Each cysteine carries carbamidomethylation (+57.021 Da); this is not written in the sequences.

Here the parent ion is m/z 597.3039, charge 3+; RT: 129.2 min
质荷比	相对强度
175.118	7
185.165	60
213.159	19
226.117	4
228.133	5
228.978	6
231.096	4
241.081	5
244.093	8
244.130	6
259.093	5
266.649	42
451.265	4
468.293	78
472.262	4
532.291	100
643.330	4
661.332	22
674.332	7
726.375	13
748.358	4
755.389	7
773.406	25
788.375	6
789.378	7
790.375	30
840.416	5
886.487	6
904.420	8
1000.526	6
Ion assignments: 532.291: y4, 468.293: y4-64, 185.165: a2, 266.649: y4^2+, 790.375: y6, 773.406: b7, 661.332: y5, 213.159: b2, 726.375: b13-17^2+, 244.093: int NE, 904.420: y7, 175.118: y1, 789.378: y13^2+, 755.389: b7-18, 244.130: int DK, 886.487: b8, 1000.526: b9, 241.081: int EE-18, 259.093: int EE, 228.133: int LN, 840.416: y7-64, 643.330: y5-18, 231.096: int TE
Putative peptide: LVDKSTELNEEPLM(+15.99)R 98%
PTMs: oxidation on M14
Elemental formula: C75H128N20O28S
Calculated mass: 1788.8928 Da
Precursor mass error: -1.6 ppm
Explained intensity: 93%
Bonds covered: 7 of 14
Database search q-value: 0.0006
Protein match: Collagen alpha-3(VI) chain (COL6A3, P12111)
Residues: 2797-2811
Taxon: Homo sapiens
Measured neutral mass: 1788.890 Da
Residues the ladder does not order: L1-V2, D3-E7, P12-M14

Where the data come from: The sample material stems from Homo sapiens. Sample details: strain: adipose tissue-derived mesenchymal stem cells (passage 4); material: small extracellular vesicles from culture supernatant; treatment: none (control); medium: serum-free advanced DMEM with GlutaMAX; time: 48 h conditioning; extract: ultracentrifugation-enriched small extracellular vesicles, tryptic digest. Enzymatic digestion was performed using trypsin. Recorded on Q Exactive HF.